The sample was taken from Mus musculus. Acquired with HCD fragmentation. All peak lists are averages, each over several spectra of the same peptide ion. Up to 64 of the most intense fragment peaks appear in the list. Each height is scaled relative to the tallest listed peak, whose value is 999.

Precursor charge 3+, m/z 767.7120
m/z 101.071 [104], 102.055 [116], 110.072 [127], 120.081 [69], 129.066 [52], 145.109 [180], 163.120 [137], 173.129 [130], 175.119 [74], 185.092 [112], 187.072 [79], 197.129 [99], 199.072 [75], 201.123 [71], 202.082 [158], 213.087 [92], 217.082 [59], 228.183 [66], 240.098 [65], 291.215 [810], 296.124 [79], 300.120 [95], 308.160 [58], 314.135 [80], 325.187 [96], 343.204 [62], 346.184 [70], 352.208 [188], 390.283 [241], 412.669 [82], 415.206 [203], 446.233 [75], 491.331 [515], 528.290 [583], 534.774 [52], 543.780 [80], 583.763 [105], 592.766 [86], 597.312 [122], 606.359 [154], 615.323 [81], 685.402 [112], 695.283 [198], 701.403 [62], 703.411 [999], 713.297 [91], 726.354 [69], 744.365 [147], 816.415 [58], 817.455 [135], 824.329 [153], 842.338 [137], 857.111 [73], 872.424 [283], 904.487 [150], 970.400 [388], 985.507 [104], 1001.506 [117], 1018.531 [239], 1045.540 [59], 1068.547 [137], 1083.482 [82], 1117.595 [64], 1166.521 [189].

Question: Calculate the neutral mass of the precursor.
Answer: From (m/z − 1.00728) × 3 we get 2300.114 Da.

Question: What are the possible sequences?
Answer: [+144.1021]-SNS[+79.9663]LSEQLTVNSNPDTVK[+144.1021], 95%

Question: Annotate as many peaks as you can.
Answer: {"703.411": "y5+", "291.215": "y1+", "528.290": "b4-H3PO4+", "491.331": "y3+", "970.400": "b7+", "872.424": "b7-H3PO4+", "390.283": "y2+", "1018.531": "y8+", "415.206": "b3-H3PO4+", "695.283": "b5-H2O+", "1166.521": "b9-H2O+", "352.208": "y5++", "145.109": "tag ion", "202.082": "internal NS", "606.359": "y4+", "824.329": "b6-H2O+", "904.487": "y7+", "744.365": "b6-H3PO4+", "842.338": "b6+", "817.455": "y6+", "173.129": "internal LS-CO", "1001.506": "y8-NH3+", "102.055": "immonium E", "185.092": "internal PD-CO", "685.402": "y5-H2O+", "985.507": "b8-H3PO4+", "101.071": "immonium Q", "213.087": "internal PD", "713.297": "b5+", "1083.482": "b8+", "615.323": "b5-H3PO4+", "314.135": "internal PDT", "296.124": "internal PDT-H2O", "199.072": "internal SE-H2O", "201.123": "internal LS", "346.184": "b2+", "1117.595": "y9+", "343.204": "y5-H2O++", "217.082": "internal SE"}

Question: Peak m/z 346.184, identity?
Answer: The peak at m/z 346.184 belongs to b2+, i.e. the first 2 residues (SN), charge 1+.

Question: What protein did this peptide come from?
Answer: FK506-binding protein 15 (Fkbp15, Q6P9Q6), residues 342 to 359.

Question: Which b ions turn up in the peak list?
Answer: b2, b5, b6, b7 and b8.